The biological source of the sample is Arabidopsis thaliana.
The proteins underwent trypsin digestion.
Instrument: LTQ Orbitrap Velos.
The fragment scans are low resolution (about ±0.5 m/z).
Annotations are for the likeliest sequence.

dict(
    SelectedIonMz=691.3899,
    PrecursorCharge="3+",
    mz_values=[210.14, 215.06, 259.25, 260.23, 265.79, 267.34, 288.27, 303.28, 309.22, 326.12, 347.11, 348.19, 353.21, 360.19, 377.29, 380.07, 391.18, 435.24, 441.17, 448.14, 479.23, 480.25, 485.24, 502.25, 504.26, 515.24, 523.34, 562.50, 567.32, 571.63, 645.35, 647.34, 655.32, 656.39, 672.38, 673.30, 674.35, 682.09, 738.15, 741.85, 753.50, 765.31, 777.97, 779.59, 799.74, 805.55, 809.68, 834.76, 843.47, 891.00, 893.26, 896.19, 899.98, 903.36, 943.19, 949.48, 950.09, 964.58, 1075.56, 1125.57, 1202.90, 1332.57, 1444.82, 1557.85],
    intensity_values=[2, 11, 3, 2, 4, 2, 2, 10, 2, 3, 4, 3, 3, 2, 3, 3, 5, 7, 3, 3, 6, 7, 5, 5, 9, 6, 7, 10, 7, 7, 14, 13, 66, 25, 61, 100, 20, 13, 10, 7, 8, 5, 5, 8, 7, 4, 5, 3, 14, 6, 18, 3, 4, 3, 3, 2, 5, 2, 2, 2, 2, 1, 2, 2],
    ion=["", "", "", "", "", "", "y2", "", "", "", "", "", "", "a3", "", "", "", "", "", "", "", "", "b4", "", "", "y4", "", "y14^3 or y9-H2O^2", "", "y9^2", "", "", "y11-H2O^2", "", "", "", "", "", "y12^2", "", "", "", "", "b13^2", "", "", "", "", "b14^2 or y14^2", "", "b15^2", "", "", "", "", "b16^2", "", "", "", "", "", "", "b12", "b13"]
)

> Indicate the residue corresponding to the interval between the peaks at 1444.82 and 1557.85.
The gap amounts to 113.03; the matching residue is leucine or isoleucine (L/I) at residue mass 113.08.

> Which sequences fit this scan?
(pyro)-QYLPIFSVRDELLQVIR (almost certain)

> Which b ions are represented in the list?
b4, b12, b13, b15 and b16.

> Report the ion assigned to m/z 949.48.
The identity of the m/z 949.48 peak is b16^2: the first 16 residues (QYLPIFSVRDELLQVI), charge 2+.

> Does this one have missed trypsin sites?
The sequence shows 1: after R9.

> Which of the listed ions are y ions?
y2, y4, y9 and y12.